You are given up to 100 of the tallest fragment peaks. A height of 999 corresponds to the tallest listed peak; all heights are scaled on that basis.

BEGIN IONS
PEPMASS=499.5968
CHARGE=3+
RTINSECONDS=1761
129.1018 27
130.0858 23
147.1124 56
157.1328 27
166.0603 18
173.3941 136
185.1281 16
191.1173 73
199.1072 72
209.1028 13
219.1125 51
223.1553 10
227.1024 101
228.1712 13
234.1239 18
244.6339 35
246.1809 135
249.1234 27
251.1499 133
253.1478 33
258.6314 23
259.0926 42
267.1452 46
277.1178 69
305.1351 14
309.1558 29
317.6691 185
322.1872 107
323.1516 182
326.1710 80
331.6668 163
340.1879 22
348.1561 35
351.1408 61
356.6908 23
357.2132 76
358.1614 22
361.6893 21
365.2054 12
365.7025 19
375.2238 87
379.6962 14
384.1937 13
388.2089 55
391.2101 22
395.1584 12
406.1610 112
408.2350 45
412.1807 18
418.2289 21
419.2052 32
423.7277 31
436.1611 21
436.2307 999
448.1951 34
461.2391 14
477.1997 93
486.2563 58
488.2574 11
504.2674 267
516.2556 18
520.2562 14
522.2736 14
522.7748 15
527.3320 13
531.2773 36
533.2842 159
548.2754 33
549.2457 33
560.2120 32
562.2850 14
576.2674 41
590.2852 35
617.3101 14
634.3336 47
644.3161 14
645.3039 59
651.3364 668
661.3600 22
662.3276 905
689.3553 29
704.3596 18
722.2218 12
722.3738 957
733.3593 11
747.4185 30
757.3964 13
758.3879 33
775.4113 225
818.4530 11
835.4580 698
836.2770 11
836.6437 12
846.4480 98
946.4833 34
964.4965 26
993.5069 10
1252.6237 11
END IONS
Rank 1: IHANPELAFEEVK
Confidence: 0.99
Other possibilities: none found
Modified residues: none
Elemental formula: C68H105N17O21
Calculated mass: 1495.7671 Da
Backbone bonds with an ion: 11 of 12
Protein match: Peptidase M20 domain-containing protein 2 (abgB, A0A0D8FY09)
Position in protein: 29-41
Neutral mass: 1495.769 Da
Residues whose order the peaks leave open: I1-H2
Ions assigned:
129.1018,y1-18
130.0858,y1-17
147.1124,y1
157.1328,internal LA-28
185.1281,internal LA
191.1173,internal AF-28
199.1072,internal PE-28
209.1028,internal HA
219.1125,internal AF
223.1553,a2
227.1024,internal PE
228.1712,y2-18
246.1809,y2
249.1234,internal FE-28
251.1499,b2
258.6314,b5-17(2+)
259.0926,internal EE
267.1452,b5(2+)
277.1178,internal FE
322.1872,b3
323.1516,b6-17(2+)
326.1710,y5(2+)
331.6668,b6(2+)
340.1879,internal PEL
348.1561,internal AFE
357.2132,y3-18
358.1614,internal EEV
361.6893,y6(2+)
375.2238,y3
379.6962,b7-17(2+)
388.2089,b7(2+)
406.1610,internal FEE
408.2350,a4
412.1807,internal ANPE
418.2289,y7(2+)
419.2052,b4-17
423.7277,b8(2+)
436.2307,b4
461.2391,internal ELAF
477.1997,internal AFEE
486.2563,y4-18
488.2574,b9-18(2+)
504.2674,y4
516.2556,b5-17
522.2736,y9-18(2+)
522.7748,y9-18(2+) M+1
531.2773,y9(2+)
533.2842,b5
634.3336,a6
644.3161,b6-18
645.3039,b6-17
651.3364,y5
662.3276,b6
704.3596,y6-18
722.3738,y6
747.4185,a7
757.3964,b7-18
758.3879,b7-17
775.4113,b7
818.4530,a8
835.4580,y7
846.4480,b8
946.4833,y8-18
964.4965,y8
993.5069,b9

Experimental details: The analysed material came from Ferrimicrobium acidiphilum DSM 19497. Recorded for this sample: run type: fraction series; strain: DSM 19497; material: cells; fraction: basic reverse phase fraction 06. The proteins underwent trypsin digestion. Spectra were acquired by HCD fragmentation; the instrument was Orbitrap Fusion.